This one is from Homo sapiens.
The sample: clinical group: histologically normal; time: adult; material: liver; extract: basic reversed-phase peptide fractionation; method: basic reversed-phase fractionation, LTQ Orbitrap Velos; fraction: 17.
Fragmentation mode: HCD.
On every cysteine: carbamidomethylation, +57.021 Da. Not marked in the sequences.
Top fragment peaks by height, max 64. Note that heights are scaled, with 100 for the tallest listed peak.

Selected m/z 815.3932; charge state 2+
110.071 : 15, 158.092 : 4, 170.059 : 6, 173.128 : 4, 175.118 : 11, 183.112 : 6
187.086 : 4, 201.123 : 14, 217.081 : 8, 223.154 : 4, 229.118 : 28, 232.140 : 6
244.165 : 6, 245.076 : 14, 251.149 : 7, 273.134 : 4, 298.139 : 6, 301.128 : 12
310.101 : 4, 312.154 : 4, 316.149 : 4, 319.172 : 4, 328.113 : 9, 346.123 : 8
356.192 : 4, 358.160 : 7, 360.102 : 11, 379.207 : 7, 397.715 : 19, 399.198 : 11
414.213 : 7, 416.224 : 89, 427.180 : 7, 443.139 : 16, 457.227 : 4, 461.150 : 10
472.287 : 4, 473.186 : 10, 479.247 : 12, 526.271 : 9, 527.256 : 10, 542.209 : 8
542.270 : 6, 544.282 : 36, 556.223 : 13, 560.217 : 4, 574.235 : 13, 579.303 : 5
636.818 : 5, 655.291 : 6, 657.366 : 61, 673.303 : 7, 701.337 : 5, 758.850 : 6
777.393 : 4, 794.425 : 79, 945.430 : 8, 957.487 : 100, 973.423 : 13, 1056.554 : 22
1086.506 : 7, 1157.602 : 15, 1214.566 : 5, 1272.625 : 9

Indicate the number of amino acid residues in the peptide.
14 residues in total.

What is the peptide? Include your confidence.
LDEDTVYHLQPSGR
Reliability: 0.99
Runners-up: nothing close

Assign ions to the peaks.
H immonium 110.071, y1-NH3 158.092, y1 175.118, a2 201.123, int. DT 217.081, int. HL-CO 223.154, b2 229.118, y2 232.140, int. DE 245.076, int. HL 251.149, int. YH-CO 273.134, int. DTV-H2O 298.139, int. YH 301.128, int. DTV 316.149, y3 319.172, int. EDT-H2O 328.113, int. EDT 346.123, b3 358.160, int. DED 360.102, int. HLQ 379.207, y7++ 397.715, y4-NH3 399.198, int. YHL 414.213, y4 416.224, int. DEDT 461.150, b4 473.186, y8++ 479.247, y5-H2O 526.271, y5-NH3 527.256, int. YHLQ 542.270, y5 544.282, b5-H2O 556.223, b5 574.235, y10++ 579.303, y11++ 636.818, b6-H2O 655.291, y6 657.366, b6 673.303, y12++ 701.337, y13++ 758.850, y7-NH3 777.393, y7 794.425, a8 945.430, y8 957.487, b8 973.423, y9 1056.554, b9 1086.506, y10 1157.602, b10 1214.566, y11 1272.625